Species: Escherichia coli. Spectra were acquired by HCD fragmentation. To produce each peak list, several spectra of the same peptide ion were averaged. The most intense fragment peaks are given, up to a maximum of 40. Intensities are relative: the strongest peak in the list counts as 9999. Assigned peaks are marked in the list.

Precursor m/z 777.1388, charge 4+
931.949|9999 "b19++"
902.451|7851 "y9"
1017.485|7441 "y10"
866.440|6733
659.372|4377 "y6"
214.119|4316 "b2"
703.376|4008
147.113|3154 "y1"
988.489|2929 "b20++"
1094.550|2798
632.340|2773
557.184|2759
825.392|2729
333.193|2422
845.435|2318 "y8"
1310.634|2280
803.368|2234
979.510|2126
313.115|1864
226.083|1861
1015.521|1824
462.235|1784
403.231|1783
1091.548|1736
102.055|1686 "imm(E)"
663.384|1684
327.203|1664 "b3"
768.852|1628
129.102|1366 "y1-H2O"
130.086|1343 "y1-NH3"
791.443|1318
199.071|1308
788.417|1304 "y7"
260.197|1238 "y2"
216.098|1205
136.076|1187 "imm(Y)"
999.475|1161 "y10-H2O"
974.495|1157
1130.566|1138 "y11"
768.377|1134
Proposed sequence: NVLSGGKGNDKLYGSEGADLLDGGEGNDLLK
Estimated probability: 90%
Modified residues: none
Chemical formula: C131H213N37O50
Monoisotopic mass: 3104.5262 Da
Bond coverage: 11 of 30